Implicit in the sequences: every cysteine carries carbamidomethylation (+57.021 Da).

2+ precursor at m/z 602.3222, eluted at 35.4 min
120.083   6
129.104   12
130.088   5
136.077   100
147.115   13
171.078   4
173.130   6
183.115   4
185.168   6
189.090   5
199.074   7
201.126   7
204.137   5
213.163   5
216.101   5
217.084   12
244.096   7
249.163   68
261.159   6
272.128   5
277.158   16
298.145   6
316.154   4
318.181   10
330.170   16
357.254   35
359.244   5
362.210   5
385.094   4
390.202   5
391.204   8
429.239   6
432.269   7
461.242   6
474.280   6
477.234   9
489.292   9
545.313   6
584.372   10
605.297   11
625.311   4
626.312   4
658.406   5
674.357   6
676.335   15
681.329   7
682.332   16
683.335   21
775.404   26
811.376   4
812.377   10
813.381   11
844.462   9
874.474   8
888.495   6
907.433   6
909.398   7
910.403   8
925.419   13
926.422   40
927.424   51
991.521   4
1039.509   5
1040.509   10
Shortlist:
  TDIVVAGADAGSK: 0.99
Formula: C50H86N14O20
Mass error: +12.9 ppm
Share of listed intensity explained: 20%
Bonds covered: 8 of 12
Protein match: DNA ligase (ligA, A0A7Z8D0D8)
Organism: Carnobacterium divergens
Neutral mass: 1202.630 Da
Identified fragments: y1-H2O 129.10 | y1-NH3 130.09 | y1 147.12 | a2 189.09 | b2-H2O 199.07 | b2 217.08 | b3 330.17 | y4 362.21 | b4 429.24 | y5 477.23 | y7 605.30 | y8 676.34 | y9 775.40 | y10 874.47 | b12-H2O 1039.51
Probably co-isolated: YLNEGFSGGEK, charge 2, m/z 600.79; its peaks: b2 277.16 | y4 390.20 | b3 391.20 | y7 681.33 | b7 811.38 | b9 925.42

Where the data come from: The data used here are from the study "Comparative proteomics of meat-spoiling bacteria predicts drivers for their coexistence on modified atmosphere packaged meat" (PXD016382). The proteins underwent trypsin digestion. How were the spectra acquired? On Q Exactive HF-X, using HCD.